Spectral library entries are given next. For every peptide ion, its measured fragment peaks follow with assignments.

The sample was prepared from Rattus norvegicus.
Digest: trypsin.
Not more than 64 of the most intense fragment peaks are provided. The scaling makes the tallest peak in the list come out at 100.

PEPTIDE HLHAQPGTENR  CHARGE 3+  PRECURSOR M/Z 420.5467
[101.071]=44 <immonium Q>
[110.072]=42 <immonium H>
[149.023]=39
[180.611]=34
[194.609]=30 <b3^2>
[238.640]=46
[251.151]=24 <b2>
[289.162]=26 <y2>
[294.157]=15 <b5^2>
[337.167]=24 <y6^2>
[350.182]=75
[370.199]=63 <b3-H2O>
[388.210]=25 <b3>
[392.520]=27
[576.277]=52 <y5>
[673.327]=100 <y6>
Posterior probability: 99%

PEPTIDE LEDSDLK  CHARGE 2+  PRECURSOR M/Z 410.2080
[60.045]=7 <immonium S>
[84.081]=23 <immonium K-NH3>
[86.097]=92 <immonium L/I>
[120.081]=7
[128.107]=33
[129.102]=34 <y1-H2O>
[130.050]=27
[130.087]=22 <y1-NH3>
[147.113]=40 <y1>
[183.113]=20
[199.515]=15
[199.526]=10
[201.123]=6
[225.124]=26 <b2-H2O>
[243.134]=100 <b2>
[260.197]=44 <y2>
[272.088]=16
[290.098]=40
[375.188]=7
[375.223]=11 <y3>
[462.255]=11 <y4>
[549.287]=54
Posterior probability: 98%

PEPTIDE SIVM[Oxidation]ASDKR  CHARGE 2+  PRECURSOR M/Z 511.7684
[72.081]=29 <immonium V>
[84.081]=4 <immonium K-NH3>
[86.097]=13 <immonium L/I>
[87.056]=8
[129.102]=10
[166.086]=19
[173.129]=100 <a2>
[175.119]=21 <y1>
[200.012]=14
[201.123]=57 <b2>
[247.112]=9 <VM[Oxidation] internal>
[300.193]=11 <b3>
[303.214]=70 <y2>
[330.177]=13 <y6-CH4SO^2>
[362.176]=11 <y6^2>
[379.712]=13 <y7-CH4SO^2>
[411.710]=22 <y7^2>
[505.272]=22 <y4>
[576.310]=47 <y5>
[659.348]=42 <y6-CH4SO>
[723.344]=30 <y6>
[758.416]=47 <y7-CH4SO>
[780.363]=9
[822.411]=26 <y7>
Posterior probability: 99%